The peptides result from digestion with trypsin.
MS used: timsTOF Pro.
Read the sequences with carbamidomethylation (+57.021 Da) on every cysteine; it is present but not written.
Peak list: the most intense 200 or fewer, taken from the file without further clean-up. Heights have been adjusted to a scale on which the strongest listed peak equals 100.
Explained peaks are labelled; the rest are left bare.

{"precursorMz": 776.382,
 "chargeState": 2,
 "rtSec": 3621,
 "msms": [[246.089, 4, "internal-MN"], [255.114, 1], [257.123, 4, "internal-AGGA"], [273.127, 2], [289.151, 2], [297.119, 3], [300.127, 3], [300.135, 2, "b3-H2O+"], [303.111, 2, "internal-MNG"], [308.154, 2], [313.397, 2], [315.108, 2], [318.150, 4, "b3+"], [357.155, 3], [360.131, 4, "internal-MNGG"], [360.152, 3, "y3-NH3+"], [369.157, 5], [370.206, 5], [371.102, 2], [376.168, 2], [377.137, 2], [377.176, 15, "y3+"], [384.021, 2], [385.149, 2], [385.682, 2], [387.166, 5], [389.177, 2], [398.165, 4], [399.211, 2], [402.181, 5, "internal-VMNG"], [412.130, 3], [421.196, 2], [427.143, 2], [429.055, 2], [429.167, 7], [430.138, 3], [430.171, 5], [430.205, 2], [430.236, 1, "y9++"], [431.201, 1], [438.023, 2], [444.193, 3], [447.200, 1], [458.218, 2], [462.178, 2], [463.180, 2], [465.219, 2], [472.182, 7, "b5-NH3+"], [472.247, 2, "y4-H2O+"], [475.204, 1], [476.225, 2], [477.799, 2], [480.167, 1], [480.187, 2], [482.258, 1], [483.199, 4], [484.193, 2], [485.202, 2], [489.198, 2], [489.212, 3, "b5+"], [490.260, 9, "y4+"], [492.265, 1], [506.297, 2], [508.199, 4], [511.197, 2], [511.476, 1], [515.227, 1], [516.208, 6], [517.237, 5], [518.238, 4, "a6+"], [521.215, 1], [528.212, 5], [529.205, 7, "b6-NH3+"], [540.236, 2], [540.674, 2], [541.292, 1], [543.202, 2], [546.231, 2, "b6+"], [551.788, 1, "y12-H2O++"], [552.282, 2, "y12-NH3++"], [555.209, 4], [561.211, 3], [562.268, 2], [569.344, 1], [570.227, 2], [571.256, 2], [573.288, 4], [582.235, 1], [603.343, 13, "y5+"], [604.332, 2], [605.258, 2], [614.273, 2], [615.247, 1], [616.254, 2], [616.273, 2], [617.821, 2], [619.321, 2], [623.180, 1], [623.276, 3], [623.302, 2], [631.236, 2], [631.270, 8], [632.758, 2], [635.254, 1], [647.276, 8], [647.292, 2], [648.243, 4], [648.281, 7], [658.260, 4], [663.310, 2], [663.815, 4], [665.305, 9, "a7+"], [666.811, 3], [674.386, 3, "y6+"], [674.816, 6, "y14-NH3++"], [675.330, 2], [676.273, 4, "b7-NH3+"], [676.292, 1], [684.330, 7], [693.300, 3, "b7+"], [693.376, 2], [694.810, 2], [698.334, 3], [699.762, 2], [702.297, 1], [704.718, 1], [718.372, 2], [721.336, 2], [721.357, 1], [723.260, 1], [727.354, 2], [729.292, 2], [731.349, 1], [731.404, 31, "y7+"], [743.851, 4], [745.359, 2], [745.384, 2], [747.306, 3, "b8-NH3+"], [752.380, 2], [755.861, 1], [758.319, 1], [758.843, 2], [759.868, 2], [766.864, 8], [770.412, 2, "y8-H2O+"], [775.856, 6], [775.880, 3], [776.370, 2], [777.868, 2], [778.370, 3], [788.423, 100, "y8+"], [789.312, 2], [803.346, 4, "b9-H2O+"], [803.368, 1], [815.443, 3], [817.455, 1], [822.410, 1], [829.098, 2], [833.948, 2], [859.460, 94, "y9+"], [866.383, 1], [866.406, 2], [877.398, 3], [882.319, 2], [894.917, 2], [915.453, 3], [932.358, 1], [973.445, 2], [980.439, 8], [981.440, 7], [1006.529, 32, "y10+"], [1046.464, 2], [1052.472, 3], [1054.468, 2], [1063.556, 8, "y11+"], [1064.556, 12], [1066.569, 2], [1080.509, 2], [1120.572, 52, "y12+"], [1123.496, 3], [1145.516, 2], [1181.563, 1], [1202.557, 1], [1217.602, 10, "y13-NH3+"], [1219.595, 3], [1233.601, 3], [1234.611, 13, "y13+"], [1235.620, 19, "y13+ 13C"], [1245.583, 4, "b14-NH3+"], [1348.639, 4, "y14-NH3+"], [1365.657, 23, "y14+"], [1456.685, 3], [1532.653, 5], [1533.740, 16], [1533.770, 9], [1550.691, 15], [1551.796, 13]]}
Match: SVMNGGFAGGALISDR
Assignment confidence: confident
PTMs: none
Theoretical neutral mass: 1550.7511 Da
Explained intensity: 53%
Neutral mass: 1550.749 Da
Stretches of unproven order: S1-V2, S14-R16